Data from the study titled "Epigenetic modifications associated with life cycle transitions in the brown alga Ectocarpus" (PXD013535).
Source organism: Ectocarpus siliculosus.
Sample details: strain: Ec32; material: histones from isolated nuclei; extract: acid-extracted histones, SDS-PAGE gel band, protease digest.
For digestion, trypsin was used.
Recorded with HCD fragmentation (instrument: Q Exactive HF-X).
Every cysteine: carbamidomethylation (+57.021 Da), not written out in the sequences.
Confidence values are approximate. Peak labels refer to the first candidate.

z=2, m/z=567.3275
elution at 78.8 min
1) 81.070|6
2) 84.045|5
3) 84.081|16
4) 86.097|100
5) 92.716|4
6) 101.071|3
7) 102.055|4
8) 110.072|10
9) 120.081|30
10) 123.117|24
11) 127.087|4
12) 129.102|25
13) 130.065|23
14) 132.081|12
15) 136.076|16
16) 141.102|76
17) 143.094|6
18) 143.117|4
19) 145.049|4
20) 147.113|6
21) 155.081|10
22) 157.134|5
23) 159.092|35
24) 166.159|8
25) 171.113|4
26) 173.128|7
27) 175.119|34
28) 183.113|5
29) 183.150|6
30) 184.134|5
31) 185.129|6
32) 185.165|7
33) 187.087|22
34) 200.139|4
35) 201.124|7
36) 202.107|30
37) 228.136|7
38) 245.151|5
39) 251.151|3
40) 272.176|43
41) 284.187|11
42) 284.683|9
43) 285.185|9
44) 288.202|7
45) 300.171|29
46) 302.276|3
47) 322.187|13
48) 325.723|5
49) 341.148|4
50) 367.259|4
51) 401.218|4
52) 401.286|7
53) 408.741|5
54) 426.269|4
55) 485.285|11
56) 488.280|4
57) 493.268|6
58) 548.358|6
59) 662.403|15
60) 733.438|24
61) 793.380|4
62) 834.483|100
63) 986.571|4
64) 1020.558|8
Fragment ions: 175.119 is y1 | 288.202 is y2 | 401.286 is y3 | 548.358 is y4 | 662.403 is y5 | 733.438 is y6 | 834.483 is y7 | 1020.558 is y8 | 300.171 is b2 | 401.218 is b3 | 408.741 is y7-H2O^2+ | 272.176 is a2 | 86.097 is imm. L/I | 120.081 is imm. F | 159.092 is imm. W
Best hit: LWTANFLLR
Confidence in the match: 99%
Modifications: none; Chemical formula: C55H84N14O12; Error: +1.0 ppm; Matched intensity: 48%; Bonds covered: 8 of 8; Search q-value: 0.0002; Taxon: Ectocarpus siliculosus